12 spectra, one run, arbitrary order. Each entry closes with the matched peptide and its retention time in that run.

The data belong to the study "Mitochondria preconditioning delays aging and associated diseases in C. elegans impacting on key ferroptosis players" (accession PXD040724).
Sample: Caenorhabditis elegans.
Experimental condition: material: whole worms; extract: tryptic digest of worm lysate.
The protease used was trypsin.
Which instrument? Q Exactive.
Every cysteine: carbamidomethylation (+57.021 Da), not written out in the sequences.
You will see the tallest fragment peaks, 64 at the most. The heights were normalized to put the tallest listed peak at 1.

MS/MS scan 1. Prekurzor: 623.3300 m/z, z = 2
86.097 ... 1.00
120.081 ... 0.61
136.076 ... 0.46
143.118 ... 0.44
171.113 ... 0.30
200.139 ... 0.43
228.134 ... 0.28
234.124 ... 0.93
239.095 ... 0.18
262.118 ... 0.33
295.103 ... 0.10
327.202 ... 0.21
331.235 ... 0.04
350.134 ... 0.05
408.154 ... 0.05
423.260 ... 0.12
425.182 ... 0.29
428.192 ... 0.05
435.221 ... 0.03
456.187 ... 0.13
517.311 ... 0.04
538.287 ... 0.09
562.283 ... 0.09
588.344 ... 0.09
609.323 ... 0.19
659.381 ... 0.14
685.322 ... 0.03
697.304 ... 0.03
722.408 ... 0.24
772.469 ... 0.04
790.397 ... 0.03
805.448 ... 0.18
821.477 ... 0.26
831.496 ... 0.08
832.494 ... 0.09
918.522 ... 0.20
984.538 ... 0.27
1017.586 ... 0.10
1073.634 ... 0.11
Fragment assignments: 423.260 y3, 538.287 y4, 609.323 y5, 722.408 y6, 821.477 y7, 984.538 y8, 262.118 b2, 425.182 b3, 408.154 b3-17, 234.124 a2, 350.134 internal ADY, 86.097 immonium L/I, 120.081 immonium F, 136.076 immonium Y
Best hit: NFYVIADYLK (0.99)
Elution time: 131.6 minutes

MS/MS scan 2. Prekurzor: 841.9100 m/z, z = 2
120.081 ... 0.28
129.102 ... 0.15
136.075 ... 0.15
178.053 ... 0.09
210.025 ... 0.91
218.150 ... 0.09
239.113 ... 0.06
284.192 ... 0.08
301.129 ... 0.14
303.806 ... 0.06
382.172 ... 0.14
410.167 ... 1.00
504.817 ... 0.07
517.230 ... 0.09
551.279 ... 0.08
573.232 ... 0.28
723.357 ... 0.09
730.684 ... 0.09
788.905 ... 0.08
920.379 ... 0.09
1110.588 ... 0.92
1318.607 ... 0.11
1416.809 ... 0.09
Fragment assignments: 218.150 y2, 551.279 y5, 1110.588 y10, 410.167 b3, 573.232 b4, 920.379 b7, 517.230 b8^2+, 1318.607 b11, 129.102 y1-18, 382.172 a3, 301.129 internal HY, 120.081 immonium F, 136.075 immonium Y
Best hit: [+42.0106]-TEHYPSYIVDAFAK (0.99)
Elution time: 127.4 minutes

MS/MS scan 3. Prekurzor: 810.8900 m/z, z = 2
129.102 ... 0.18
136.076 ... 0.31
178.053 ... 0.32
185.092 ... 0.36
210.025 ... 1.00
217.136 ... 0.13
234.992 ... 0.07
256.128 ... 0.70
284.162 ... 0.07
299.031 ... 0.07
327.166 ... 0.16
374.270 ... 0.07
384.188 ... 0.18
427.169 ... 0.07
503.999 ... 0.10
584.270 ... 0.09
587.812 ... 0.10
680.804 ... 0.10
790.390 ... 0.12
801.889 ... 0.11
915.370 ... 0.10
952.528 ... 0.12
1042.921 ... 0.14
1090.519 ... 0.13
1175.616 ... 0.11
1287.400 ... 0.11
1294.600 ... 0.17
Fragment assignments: 374.270 y3, 790.390 y7, 1090.519 y9, 1294.600 y11, 185.092 b2, 256.128 b3, 327.166 b4, 384.188 b5, 129.102 y1-18, 801.889 p-18^2+
Best hit: [+42.0106]-AAAAGFNWDDADVKK (0.99)
Elution time: 101.3 minutes

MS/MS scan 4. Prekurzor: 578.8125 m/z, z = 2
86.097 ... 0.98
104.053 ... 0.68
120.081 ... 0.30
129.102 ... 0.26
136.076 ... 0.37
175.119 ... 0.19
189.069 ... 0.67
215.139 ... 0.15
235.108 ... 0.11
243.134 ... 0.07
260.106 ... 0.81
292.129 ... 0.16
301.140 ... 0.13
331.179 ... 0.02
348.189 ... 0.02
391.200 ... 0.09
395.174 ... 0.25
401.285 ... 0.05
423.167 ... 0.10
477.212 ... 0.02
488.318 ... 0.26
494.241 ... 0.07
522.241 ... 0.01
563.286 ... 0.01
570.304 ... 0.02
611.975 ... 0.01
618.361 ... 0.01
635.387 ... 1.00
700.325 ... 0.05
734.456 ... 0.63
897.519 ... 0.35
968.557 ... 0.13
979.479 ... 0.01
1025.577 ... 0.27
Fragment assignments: 175.119 y1, 401.285 y3, 488.318 y4, 635.387 y5, 734.456 y6, 897.519 y7, 968.557 y8, 1025.577 y9, 189.069 b2, 260.106 b3, 423.167 b4, 522.241 b5, 618.361 y5-17, 395.174 a4, 494.241 a5, 570.304 p-17^2+, 235.108 internal AY, 292.129 internal GAY, 348.189 internal FSL, 391.200 internal GAYV, 86.097 immonium L/I, 104.053 immonium M, 120.081 immonium F, 136.076 immonium Y
Best hit: MGAYVFSLLR (0.99)
Elution time: 134.5 minutes

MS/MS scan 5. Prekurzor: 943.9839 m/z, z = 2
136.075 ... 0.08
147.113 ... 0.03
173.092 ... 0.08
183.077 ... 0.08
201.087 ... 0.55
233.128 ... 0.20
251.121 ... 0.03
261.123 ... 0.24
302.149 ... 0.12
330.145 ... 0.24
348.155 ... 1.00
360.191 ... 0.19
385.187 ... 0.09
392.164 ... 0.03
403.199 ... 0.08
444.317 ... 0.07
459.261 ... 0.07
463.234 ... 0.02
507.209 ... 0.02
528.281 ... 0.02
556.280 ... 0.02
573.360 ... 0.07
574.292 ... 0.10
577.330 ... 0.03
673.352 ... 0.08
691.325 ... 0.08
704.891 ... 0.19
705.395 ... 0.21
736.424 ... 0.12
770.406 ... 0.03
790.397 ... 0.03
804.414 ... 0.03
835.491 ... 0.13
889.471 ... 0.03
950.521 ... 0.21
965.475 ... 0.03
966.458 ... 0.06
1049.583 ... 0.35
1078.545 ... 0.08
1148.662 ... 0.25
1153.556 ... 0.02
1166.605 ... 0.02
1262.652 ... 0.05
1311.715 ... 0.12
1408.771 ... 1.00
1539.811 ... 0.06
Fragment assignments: 147.113 y1, 444.317 y4, 573.360 y5, 736.424 y6, 835.491 y7, 950.521 y8, 1049.583 y9, 1148.662 y10, 1311.715 y11, 1408.771 y12, 704.891 y12^2+, 1539.811 y13, 770.406 y13^2+, 201.087 b2, 348.155 b3, 183.077 b2-18, 330.145 b3-18, 173.092 a2, 233.128 internal PY-28, 261.123 internal PY, 360.191 internal PYV, 392.164 internal MPY, 459.261 internal PYVV, 507.209 internal DVYE, 673.352 internal PYVVDV, 136.075 immonium Y, 705.395 y12^2+ iso1
Best hit: EAFMPYVVDVYELAIK (0.99)
Elution time: 186.4 minutes

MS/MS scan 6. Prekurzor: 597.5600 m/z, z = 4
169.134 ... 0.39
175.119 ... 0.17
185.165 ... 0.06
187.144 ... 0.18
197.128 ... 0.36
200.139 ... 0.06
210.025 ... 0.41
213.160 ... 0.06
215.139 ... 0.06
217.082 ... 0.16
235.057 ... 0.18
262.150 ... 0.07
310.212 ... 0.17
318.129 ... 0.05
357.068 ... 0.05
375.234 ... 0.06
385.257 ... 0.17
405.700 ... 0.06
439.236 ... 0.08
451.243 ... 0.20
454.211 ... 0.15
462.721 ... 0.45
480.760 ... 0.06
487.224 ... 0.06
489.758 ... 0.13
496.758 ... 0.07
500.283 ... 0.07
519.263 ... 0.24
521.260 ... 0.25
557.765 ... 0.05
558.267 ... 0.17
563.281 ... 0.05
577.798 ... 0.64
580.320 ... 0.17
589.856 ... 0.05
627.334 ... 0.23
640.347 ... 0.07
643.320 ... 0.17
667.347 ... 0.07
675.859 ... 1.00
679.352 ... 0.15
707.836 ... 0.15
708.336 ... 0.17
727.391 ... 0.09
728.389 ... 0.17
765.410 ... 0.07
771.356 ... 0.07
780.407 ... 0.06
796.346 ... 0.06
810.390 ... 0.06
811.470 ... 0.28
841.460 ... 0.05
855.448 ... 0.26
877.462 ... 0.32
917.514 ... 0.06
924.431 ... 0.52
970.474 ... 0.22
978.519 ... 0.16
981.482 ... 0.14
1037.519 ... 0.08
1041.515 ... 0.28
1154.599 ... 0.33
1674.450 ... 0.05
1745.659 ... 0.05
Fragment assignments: 175.119 y1, 262.150 y2, 375.234 y3, 640.347 y5, 855.448 y7, 970.474 y8, 1041.515 y9, 521.260 y9^2+, 1154.599 y10, 577.798 y10^2+, 627.334 y11^2+, 675.859 y12^2+, 679.352 b7, 810.390 b8, 405.700 b8^2+, 924.431 b9, 462.721 b9^2+, 1037.519 b10, 519.263 b10^2+, 667.347 y12-17^2+, 454.211 b9-17^2+, 169.134 internal PV-28, 185.165 internal VL-28, 197.128 internal PV, 213.160 internal VL, 217.082 internal DT, 310.212 internal IPV
Best hit: KHGGLGEMNIPVLADTNHQISR (0.99)
Elution time: 79.7 minutes

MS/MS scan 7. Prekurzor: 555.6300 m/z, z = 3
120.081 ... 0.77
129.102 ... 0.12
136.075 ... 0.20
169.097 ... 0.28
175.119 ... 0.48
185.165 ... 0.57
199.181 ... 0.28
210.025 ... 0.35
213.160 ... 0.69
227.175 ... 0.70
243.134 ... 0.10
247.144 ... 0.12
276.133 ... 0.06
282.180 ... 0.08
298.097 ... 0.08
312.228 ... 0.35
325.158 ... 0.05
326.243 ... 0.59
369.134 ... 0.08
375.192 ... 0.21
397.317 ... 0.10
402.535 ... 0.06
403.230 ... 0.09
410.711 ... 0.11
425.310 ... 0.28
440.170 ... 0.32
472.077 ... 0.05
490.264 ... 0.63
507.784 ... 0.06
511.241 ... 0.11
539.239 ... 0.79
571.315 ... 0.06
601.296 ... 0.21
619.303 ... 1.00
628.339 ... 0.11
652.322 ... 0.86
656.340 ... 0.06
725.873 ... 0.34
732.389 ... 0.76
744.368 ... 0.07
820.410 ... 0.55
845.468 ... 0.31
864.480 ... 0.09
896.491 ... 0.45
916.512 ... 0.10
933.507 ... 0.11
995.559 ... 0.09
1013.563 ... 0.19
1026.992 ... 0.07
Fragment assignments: 175.119 y1, 403.230 y3, 490.264 y4, 619.303 y5, 732.389 y6, 845.468 y7, 916.512 y8, 1013.563 y9, 298.097 b2, 369.134 b3, 440.170 b4, 539.239 b5, 652.322 b6, 375.192 b7^2+, 820.410 b8, 410.711 b8^2+, 601.296 y5-18, 995.559 y9-18, 511.241 a5, 169.097 internal PA, 185.165 internal VI-28, 199.181 internal LL-28, 213.160 internal VI, 227.175 internal LL, 243.134 internal LE, 282.180 internal IPA
Best hit: CHAAVIPALLESLDR (0.99)
Elution time: 126.5 minutes

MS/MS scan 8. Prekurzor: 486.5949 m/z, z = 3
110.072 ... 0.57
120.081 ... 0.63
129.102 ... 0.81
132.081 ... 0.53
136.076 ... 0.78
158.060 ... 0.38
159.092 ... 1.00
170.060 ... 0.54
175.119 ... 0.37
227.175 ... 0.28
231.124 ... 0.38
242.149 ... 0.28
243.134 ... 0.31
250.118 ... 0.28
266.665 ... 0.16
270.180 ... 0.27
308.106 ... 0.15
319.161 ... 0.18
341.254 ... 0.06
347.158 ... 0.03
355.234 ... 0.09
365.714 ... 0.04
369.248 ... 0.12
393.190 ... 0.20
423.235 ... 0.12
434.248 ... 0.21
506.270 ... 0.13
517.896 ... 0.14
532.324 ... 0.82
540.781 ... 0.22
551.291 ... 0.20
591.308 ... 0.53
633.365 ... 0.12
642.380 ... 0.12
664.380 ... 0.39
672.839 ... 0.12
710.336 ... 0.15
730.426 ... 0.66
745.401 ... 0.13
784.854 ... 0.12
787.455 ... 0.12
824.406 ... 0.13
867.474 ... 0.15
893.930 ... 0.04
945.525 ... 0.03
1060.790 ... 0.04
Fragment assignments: 175.119 y1, 532.324 y4, 266.665 y4^2+, 633.365 y5, 730.426 y6, 365.714 y6^2+, 867.474 y7, 434.248 y7^2+, 710.336 b5-18, 110.072 immonium H, 120.081 immonium F, 159.092 immonium W
Best hit: WEFKHPTPFLR (0.99)
Elution time: 79.7 minutes

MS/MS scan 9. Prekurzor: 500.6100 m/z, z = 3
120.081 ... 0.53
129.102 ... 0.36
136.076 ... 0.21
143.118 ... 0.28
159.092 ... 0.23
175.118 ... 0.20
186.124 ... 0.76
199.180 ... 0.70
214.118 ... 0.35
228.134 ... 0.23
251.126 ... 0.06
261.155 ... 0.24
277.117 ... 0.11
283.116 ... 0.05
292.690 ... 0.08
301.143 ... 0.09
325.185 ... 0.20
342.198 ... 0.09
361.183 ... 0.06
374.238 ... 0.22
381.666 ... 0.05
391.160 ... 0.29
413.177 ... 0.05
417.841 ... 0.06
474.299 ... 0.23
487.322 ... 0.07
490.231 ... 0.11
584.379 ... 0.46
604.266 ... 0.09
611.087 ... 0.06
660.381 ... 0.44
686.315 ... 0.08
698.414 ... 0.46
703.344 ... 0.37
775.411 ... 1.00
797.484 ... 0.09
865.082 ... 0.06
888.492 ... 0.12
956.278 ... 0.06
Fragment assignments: 261.155 y2, 374.238 y3, 487.322 y4, 584.379 y5, 292.690 y5^2+, 698.414 y6, 797.484 y7, 214.118 b2, 361.183 b3, 490.231 b4, 604.266 b5, 703.344 b6, 129.102 y1-18, 686.315 b6-17, 186.124 a2, 228.134 internal LN, 277.117 internal FE, 325.185 internal NPI, 391.160 internal FEN, 120.081 immonium F
Best hit: NVFENVVNPILNK (0.99)
Elution time: 126.2 minutes

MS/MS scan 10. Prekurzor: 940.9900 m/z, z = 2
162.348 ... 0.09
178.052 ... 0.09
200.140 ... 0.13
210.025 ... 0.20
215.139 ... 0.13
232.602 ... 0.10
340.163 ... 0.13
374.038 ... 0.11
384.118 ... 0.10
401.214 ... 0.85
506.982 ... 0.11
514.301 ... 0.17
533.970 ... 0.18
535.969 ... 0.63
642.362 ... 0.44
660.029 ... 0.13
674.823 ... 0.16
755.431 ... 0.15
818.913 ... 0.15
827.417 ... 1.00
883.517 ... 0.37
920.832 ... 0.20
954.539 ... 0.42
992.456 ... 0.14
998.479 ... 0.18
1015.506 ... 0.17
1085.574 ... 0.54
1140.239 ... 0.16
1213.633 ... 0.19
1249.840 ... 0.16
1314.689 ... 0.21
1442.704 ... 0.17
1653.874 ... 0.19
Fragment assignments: 401.214 y3, 514.301 y4, 642.362 y5, 755.431 y6, 954.539 y8, 1085.574 y9, 1213.633 y10, 1314.689 y11, 827.417 y14^2+, 998.479 b9, 818.913 y14-17^2+, 200.140 a2, 340.163 internal PNQ
Best hit: NLPNQTQMAQIQLPER (0.99)
Elution time: 98.2 minutes

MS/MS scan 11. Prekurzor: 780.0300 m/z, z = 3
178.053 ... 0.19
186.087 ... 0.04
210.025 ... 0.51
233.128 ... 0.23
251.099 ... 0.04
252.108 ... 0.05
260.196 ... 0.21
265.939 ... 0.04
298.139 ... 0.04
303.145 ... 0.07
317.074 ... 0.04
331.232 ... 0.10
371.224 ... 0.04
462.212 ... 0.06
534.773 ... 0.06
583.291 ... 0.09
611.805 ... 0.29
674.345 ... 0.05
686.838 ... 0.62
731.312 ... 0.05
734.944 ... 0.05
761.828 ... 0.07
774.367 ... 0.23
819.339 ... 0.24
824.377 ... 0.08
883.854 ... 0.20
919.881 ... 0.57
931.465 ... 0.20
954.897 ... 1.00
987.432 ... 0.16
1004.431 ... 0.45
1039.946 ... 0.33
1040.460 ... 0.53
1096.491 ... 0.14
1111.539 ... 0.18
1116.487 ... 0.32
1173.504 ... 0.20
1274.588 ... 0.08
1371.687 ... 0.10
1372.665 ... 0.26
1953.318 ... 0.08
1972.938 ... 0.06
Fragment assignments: 260.196 y2, 331.232 y3, 931.465 y9, 534.773 y10^2+, 583.291 y11^2+, 611.805 y12^2+, 824.377 b6, 987.432 b7, 1116.487 b8, 1173.504 b9, 761.828 b12^2+, 819.339 b13^2+, 883.854 b14^2+, 954.897 b16^2+, 1004.431 b17^2+, 1039.946 b18^2+, 1096.491 b19^2+, 303.145 b2-17
Best hit: YRMEMLYEGPHDDEAAVAIK (0.99)
Elution time: 91.1 minutes

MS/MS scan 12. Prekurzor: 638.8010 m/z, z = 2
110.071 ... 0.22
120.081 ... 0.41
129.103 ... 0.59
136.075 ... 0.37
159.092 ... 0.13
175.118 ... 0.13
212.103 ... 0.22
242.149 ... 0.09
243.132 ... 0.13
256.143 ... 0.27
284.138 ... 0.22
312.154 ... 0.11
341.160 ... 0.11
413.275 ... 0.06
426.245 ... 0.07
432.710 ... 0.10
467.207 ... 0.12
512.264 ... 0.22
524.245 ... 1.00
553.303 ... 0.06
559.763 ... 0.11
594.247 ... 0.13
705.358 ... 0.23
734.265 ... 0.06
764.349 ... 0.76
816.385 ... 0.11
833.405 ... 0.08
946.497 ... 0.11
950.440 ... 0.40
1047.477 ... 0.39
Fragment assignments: 175.118 y1, 594.247 y4, 764.349 y6, 950.440 y7, 1047.477 y8, 524.245 y8^2+, 559.763 y9^2+, 467.207 y7-17^2+, 212.103 b3-18, 242.149 internal IQ, 256.143 internal PW-28, 284.138 internal PW, 341.160 internal PWG, 159.092 immonium W
Best hit: ASAPWGIQCMR (0.99)
Elution time: 84.9 minutes